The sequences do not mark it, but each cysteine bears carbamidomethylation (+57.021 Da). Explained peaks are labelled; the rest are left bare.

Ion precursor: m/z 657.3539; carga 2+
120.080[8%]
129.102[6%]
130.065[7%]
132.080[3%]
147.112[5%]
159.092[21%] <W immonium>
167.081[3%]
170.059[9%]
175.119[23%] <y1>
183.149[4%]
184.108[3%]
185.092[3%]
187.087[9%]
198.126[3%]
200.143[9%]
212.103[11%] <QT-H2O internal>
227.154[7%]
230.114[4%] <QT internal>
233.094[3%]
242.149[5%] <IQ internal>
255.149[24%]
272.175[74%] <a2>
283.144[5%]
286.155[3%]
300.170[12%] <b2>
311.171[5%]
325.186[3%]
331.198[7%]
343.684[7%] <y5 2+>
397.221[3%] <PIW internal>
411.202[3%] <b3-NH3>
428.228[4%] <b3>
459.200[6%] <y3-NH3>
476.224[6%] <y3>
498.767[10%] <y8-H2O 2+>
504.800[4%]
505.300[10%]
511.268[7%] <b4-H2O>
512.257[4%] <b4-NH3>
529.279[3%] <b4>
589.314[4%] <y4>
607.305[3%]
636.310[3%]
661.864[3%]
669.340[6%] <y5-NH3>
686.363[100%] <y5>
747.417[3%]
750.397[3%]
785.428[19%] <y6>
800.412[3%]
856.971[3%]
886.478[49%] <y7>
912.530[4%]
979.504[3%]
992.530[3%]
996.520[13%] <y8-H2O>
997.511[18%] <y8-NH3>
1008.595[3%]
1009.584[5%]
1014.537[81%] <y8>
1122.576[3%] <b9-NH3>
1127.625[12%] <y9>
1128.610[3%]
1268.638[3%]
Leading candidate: WIQTVPIWDR (confident, 99%)
PTMs: none
Chemical formula: C63H92N16O15
Calculated monoisotopic mass: 1312.6928 Da
Precursor mass error: +0.3 ppm
Intensity explained: 73%
Neutral mass: 1312.693 Da
Stretches of unproven order: W8-D9

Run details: Organism: Mus musculus. Recorded for this sample: strain: CD-1 IGS. Digestion was done with trypsin. Spectrometer: Orbitrap Fusion.